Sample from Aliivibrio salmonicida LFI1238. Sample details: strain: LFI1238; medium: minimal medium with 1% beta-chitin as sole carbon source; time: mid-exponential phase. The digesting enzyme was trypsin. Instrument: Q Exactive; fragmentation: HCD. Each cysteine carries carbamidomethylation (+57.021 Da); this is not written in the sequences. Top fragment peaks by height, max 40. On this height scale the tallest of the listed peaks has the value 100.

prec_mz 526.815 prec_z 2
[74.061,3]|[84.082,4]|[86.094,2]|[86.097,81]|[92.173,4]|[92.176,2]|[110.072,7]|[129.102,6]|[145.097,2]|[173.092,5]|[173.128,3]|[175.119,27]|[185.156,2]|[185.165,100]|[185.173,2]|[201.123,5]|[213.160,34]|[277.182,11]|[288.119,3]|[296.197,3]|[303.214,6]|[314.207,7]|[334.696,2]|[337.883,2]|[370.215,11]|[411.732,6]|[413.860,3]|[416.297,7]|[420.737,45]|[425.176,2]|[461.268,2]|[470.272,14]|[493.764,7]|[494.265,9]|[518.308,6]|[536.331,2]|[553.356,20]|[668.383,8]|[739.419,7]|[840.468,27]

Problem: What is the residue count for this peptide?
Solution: 9 residues long.

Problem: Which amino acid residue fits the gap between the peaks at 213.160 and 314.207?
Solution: A difference of 101.047 is observed; it matches threonine (T), residue mass 101.048.

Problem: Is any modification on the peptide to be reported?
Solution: No, nothing to report.

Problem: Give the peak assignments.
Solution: immonium T 74.061; immonium K-NH3 84.082; immonium L/I 86.097; immonium H 110.072; internal-TA-CO 145.097; internal-TA 173.092; internal-VT-CO 173.128; y1 175.119; a2 185.165; internal-VT 201.123; b2 213.160; y4++ 277.182; internal-TAD 288.119; b3-H2O 296.197; y2 303.214; b3 314.207; y5++ 334.696; y6++ 370.215; y7-H2O++ 411.732; y3 416.297; y7++ 420.737; internal-TADH 425.176; y8-H2O++ 461.268; y8++ 470.272; y4-NH3 536.331; y4 553.356; y5 668.383; y6 739.419; y7 840.468

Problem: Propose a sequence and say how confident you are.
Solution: LVTADHIKR
Confidence in the match: very strong, 99%

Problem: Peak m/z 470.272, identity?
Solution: For m/z 470.272, the assignment is y8++: the last 8 residues (VTADHIKR), charge 2+.